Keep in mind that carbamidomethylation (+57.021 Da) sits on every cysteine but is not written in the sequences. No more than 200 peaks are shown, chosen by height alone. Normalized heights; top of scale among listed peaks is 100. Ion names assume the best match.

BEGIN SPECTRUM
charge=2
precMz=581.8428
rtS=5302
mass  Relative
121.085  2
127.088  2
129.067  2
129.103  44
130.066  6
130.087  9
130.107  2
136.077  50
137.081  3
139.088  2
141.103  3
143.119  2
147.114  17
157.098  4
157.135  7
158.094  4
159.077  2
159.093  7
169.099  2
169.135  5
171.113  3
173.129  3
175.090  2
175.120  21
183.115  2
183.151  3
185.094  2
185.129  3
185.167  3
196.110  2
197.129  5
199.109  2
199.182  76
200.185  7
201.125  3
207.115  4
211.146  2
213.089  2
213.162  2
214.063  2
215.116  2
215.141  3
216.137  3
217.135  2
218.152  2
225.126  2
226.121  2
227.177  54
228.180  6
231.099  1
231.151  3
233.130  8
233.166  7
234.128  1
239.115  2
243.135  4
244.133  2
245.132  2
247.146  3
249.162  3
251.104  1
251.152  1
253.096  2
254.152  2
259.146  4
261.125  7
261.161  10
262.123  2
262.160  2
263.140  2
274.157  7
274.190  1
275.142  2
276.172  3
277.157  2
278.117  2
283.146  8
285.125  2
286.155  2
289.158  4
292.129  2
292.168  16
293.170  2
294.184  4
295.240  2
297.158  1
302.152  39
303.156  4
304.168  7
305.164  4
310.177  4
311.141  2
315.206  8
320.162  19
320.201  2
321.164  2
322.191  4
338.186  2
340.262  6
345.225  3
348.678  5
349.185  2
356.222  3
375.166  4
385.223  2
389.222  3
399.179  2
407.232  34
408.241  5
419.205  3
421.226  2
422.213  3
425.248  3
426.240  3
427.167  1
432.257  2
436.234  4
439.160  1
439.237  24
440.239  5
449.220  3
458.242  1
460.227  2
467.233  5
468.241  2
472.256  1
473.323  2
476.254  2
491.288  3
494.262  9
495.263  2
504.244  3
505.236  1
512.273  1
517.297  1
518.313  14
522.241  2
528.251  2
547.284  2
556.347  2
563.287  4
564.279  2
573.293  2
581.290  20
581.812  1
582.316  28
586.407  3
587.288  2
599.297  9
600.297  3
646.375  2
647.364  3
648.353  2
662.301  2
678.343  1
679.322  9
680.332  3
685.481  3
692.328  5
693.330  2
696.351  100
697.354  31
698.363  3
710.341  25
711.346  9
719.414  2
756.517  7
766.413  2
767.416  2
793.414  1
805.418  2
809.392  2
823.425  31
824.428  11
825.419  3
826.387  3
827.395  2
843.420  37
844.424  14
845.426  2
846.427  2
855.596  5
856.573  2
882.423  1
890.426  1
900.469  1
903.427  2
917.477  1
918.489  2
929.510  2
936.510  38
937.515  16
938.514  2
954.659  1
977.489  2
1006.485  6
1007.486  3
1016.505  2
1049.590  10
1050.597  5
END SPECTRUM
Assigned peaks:
  147.114 y1
  310.177 y2
  407.232 y3
  494.262 y4
  710.341 y6
  823.425 y7
  936.510 y8
  1049.590 y9
  227.177 b2
  340.262 b3
  129.103 y1-H2O
  130.087 y1-NH3
  292.168 y2-H2O
  389.222 y3-H2O
  476.254 y4-H2O
  563.287 y5-H2O
  692.328 y6-H2O
  805.418 y7-H2O
  199.182 a2
  356.222 int. LLE
  136.077 Imm-Y
  130.107 y1-H2O iso1
  137.081 Imm-Y iso1
  200.185 a2 iso1
  228.180 b2 iso1
  293.170 y2-H2O iso1
  495.263 y4 iso1
  693.330 y6-H2O iso1
  711.346 y6 iso1
  824.428 y7 iso1
  937.515 y8 iso1
  938.514 y8 iso2
  1050.597 y9 iso1
Peptide call: ILLLESSPYK
Confidence: confident, 99%
Chemical formula: C55H91N11O16
Backbone bonds with an ion: 8 of 9
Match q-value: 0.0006
From protein: Ubiquinone biosynthesis monooxygenase COQ6, mitochondrial (coq6, A0A8R2G905)
Taxon: Bombyx mori
Measured neutral mass: 1161.671 Da

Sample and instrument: The specimen is from Bombyx mori. Recorded for this sample: material: whole animal; time: egg, freshly laid (white); stage: egg. Protein digestion was performed with trypsin. For these measurements the instrument was Orbitrap Exploris 480 and fragmentation was done by HCD.